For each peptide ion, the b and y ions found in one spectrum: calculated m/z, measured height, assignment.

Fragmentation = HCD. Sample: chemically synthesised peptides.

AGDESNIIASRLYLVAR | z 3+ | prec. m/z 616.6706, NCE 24
* [129.066, 15] [b2]
* [175.119, 2] [y1]
* [244.093, 24] [b3]
* [246.156, 2] [y2]
* [311.190, 3] [y5^2]
* [345.224, 3] [y3]
* [373.135, 12] [b4]
* [445.782, 3] [y7^2]
* [458.309, 6] [y4]
* [460.167, 4] [b5]
* [489.298, 12] [y8^2]
* [524.817, 41] [y9^2]
* [557.778, 4] [b11^2]
* [574.210, 2] [b6]
* [581.359, 79] [y10^2]
* [614.320, 6] [b12^2]
* [621.372, 7] [y5]
* [637.901, 29] [y11^2]
* [687.294, 9] [b7]
* [694.922, 40] [y12^2]
* [738.438, 100] [y13^2]
* [752.394, 3] [b14^2]
* [800.378, 3] [b8]
* [801.928, 3] [b15^2]
* [802.960, 36] [y14^2]
* [860.473, 44] [y15^2]
* [888.984, 34] [y16^2]

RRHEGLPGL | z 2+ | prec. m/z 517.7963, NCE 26
* [132.102, 7] [y1]
* [286.176, 100] [y3]
* [290.159, 38] [b4^2]
* [313.210, 22] [b2]
* [375.212, 54] [b6^2]
* [423.738, 10] [b7^2]
* [452.249, 16] [b8^2]
* [579.311, 16] [b4]
* [722.383, 22] [y7]
* [749.417, 21] [b6]

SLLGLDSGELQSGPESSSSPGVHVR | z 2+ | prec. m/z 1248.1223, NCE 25
* [175.119, 34] [y1]
* [201.123, 8] [b2]
* [274.187, 21] [y2]
* [314.207, 8] [b3]
* [371.229, 16] [b4]
* [411.246, 63] [y3]
* [484.313, 8] [b5]
* [510.315, 5] [y4]
* [567.336, 6] [y5]
* [599.340, 16] [b6]
* [664.389, 100] [y6]
* [686.372, 8] [b7]
* [743.393, 6] [b8]
* [751.421, 26] [y7]
* [812.408, 3] [y16^2]
* [838.453, 21] [y8]
* [872.436, 32] [b9]
* [905.440, 6] [y18^2]
* [925.485, 21] [y9]
* [948.956, 62] [y19^2]
* [985.520, 22] [b10]
* [1006.469, 14] [y20^2]
* [1012.517, 29] [y10]
* [1063.011, 7] [y21^2]
* [1091.522, 32] [y22^2]
* [1113.579, 25] [b11]
* [1141.560, 3] [y11]
* [1148.064, 35] [y23^2]
* [1200.611, 21] [b12]
* [1238.612, 39] [y12]
* [1257.632, 8] [b13]
* [1295.634, 59] [y13]
* [1382.666, 63] [y14]
* [1483.728, 8] [b15]
* [1510.724, 27] [y15]
* [1570.760, 4] [b16]
* [1623.808, 19] [y16]
* [1744.824, 2] [b18]
* [1752.851, 4] [y17]
* [1809.873, 5] [y18]
* [1831.856, 5] [b19]
* [1896.905, 6] [y19]

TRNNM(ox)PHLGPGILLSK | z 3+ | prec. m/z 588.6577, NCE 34
* [147.113, 44] [y1]
* [234.145, 57] [y2]
* [317.142, 12] [b5^2]
* [347.229, 17] [y3]
* [364.239, 6] [y7^2]
* [434.198, 41] [b7^2]
* [460.313, 11] [y4]
* [486.242, 13] [b4]
* [490.740, 12] [b8^2]
* [519.251, 23] [b9^2]
* [566.348, 2] [y11^2]
* [596.288, 67] [b11^2]
* [630.419, 2] [y6]
* [633.277, 27] [b5]
* [652.830, 100] [b12^2]
* [709.372, 69] [b13^2]
* [727.471, 15] [y7]
* [765.914, 9] [b14^2]
* [784.493, 38] [y8]
* [809.430, 5] [b15^2]
* [831.959, 7] [y15^2]
* [867.389, 16] [b7]
* [897.577, 16] [y9]
* [980.473, 8] [b8]
* [1034.636, 3] [y10]
* [1037.495, 5] [b9]

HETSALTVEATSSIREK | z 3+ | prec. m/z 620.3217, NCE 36
* [147.113, 30] [y1]
* [267.109, 41] [b2]
* [368.156, 10] [b3]
* [370.682, 28] [b7^2]
* [446.248, 10] [y8^2]
* [526.226, 57] [b5]
* [545.341, 9] [y4]
* [632.373, 25] [y5]
* [639.310, 83] [b6]
* [719.405, 72] [y6]
* [740.357, 45] [b7]
* [820.452, 79] [y7]
* [839.426, 20] [b8]
* [861.449, 7] [y16^2]
* [891.489, 100] [y8]
* [968.468, 10] [b9]
* [1020.532, 82] [y9]
* [1119.600, 19] [y10]
* [1220.648, 9] [y11]

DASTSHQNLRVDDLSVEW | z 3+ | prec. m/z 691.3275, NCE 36
* [187.071, 13] [b2]
* [205.097, 83] [y1]
* [274.103, 7] [b3]
* [334.140, 8] [y2]
* [462.183, 2] [b5]
* [555.768, 12] [b10^2]
* [599.242, 7] [b6]
* [605.302, 5] [b11^2]
* [633.324, 2] [y5]
* [662.816, 22] [b12^2]
* [720.329, 100] [b13^2]
* [727.301, 8] [b7]
* [776.871, 34] [b14^2]
* [805.900, 3] [y13^2]
* [820.387, 50] [b15^2]
* [869.921, 5] [b16^2]
* [934.443, 4] [b17^2]
* [954.428, 5] [b9]
* [1110.529, 2] [b10]

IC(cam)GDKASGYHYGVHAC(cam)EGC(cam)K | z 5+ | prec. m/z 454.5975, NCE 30
* [147.113, 51] [y1]
* [274.122, 13] [b2]
* [307.143, 14] [y2]
* [327.123, 10] [y5^2]
* [364.165, 39] [y3]
* [431.171, 47] [y7^2]
* [439.854, 48] [y11^3]
* [493.208, 38] [y4]
* [509.216, 46] [y9^2]
* [513.215, 28] [y13^3]
* [542.226, 54] [y14^3]
* [565.905, 31] [y15^3]
* [590.747, 100] [y10^2]
* [608.603, 21] [y16^3]
* [653.238, 46] [y5]
* [659.277, 38] [y11^2]
* [665.953, 13] [y18^3]
* [724.275, 67] [y6]
* [812.835, 14] [y14^2]

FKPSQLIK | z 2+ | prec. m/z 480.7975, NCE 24
* [147.113, 3] [y1]
* [260.197, 1] [y2]
* [276.171, 34] [b2]
* [343.216, 4] [y6^2]
* [351.203, 1] [b6^2]
* [373.281, 1] [y3]
* [407.263, 6] [y7^2]
* [588.372, 1] [y5]
* [685.424, 100] [y6]
* [701.398, 1] [b6]
* [814.482, 2] [b7]

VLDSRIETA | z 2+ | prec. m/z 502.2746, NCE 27
* [191.103, 14] [y2]
* [213.160, 28] [b2]
* [286.164, 1] [b5^2]
* [320.145, 1] [y3]
* [328.187, 4] [b3]
* [342.706, 1] [b6^2]
* [396.198, 1] [y7^2]
* [407.227, 2] [b7^2]
* [415.219, 1] [b4]
* [433.229, 1] [y4]
* [452.740, 3] [y8^2]
* [457.751, 3] [b8^2]
* [571.320, 3] [b5]
* [589.330, 2] [y5]
* [676.362, 15] [y6]
* [791.389, 100] [y7]
* [813.446, 16] [b7]
* [904.473, 20] [y8]
* [914.494, 2] [b8]

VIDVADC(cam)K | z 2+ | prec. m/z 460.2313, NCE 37
* [147.113, 10] [y1]
* [213.160, 14] [b2]
* [307.143, 100] [y2]
* [328.187, 12] [b3]
* [422.170, 27] [y3]
* [493.208, 32] [y4]
* [592.276, 19] [y5]
* [707.303, 37] [y6]
* [820.387, 7] [y7]

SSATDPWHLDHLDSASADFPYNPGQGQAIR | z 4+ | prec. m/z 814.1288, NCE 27
* [175.071, 2] [b2]
* [175.119, 9] [y1]
* [246.108, 2] [b3]
* [288.203, 3] [y2]
* [359.240, 5] [y3]
* [413.730, 66] [y8^2]
* [462.183, 4] [b5]
* [470.752, 13] [y9^2]
* [544.320, 17] [y5]
* [600.810, 17] [y11^2]
* [624.276, 1] [b11^2]
* [636.278, 7] [b18^3]
* [672.379, 11] [y6]
* [674.344, 3] [y12^2]
* [680.818, 2] [b12^2]
* [685.301, 2] [b19^3]
* [717.652, 7] [b20^3]
* [729.400, 19] [y7]
* [731.857, 2] [y13^2]
* [738.331, 4] [b13^2]
* [817.366, 6] [b15^2]
* [826.453, 100] [y8]
* [860.882, 8] [b16^2]
* [861.379, 5] [b24^3]
* [896.400, 4] [b17^2]
* [940.496, 26] [y9]
* [953.914, 97] [b18^2]
* [1027.448, 89] [b19^2]
* [1072.511, 2] [y20^2]
* [1075.974, 4] [b20^2]
* [1103.559, 9] [y10]
* [1110.485, 2] [b10]
* [1157.506, 13] [b21^2]
* [1214.527, 10] [b22^2]
* [1247.544, 2] [b11]
* [1360.628, 2] [b12]
* [1906.820, 2] [b18]

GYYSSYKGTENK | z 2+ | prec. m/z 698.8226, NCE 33
* [147.113, 30] [y1]
* [221.092, 53] [b2]
* [261.156, 67] [y2]
* [384.155, 27] [b3]
* [507.249, 40] [y9^2]
* [548.267, 49] [y5]
* [588.780, 57] [y10^2]
* [676.362, 25] [y6]
* [839.426, 33] [y7]
* [926.458, 50] [y8]
* [1013.490, 100] [y9]
* [1176.553, 42] [y10]

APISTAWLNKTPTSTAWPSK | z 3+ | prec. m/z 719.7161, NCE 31
* [147.113, 15] [y1]
* [169.097, 70] [b2]
* [234.145, 27] [y2]
* [282.181, 16] [b3]
* [331.198, 100] [y3]
* [369.213, 10] [b4]
* [470.261, 10] [b5]
* [487.751, 28] [y9^2]
* [517.277, 22] [y4]
* [538.275, 7] [y10^2]
* [541.298, 11] [b6]
* [588.314, 7] [y5]
* [592.327, 2] [b11^2]
* [602.322, 2] [y11^2]
* [659.344, 2] [y12^2]
* [689.362, 7] [y6]
* [715.886, 9] [y13^2]
* [727.377, 10] [b7]
* [776.394, 17] [y7]
* [808.925, 15] [y14^2]
* [840.461, 11] [b8]
* [844.444, 15] [y15^2]
* [877.441, 13] [y8]
* [894.968, 14] [y16^2]
* [938.484, 64] [y17^2]
* [954.504, 5] [b9]
* [962.502, 2] [b18^2]
* [974.494, 98] [y9]
* [995.026, 31] [y18^2]
* [1043.552, 5] [y19^2]
* [1075.542, 28] [y10]
* [1082.599, 2] [b10]
* [1183.647, 7] [b11]
* [1203.637, 6] [y11]
* [1317.680, 9] [y12]
* [1430.764, 5] [y13]

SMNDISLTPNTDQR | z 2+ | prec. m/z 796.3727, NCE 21
* [175.119, 5] [y1]
* [219.080, 5] [b2]
* [303.178, 8] [y2]
* [333.123, 2] [b3]
* [418.204, 4] [y3]
* [448.150, 25] [b4]
* [519.252, 3] [y4]
* [561.234, 24] [b5]
* [648.266, 9] [b6]
* [687.336, 7] [y12^2]
* [730.348, 100] [y6]
* [761.350, 13] [b7]
* [831.396, 62] [y7]
* [862.398, 19] [b8]
* [944.480, 26] [y8]
* [1031.512, 82] [y9]
* [1144.596, 7] [y10]
* [1259.623, 7] [y11]
* [1289.568, 1] [b12]
* [1373.666, 3] [y12]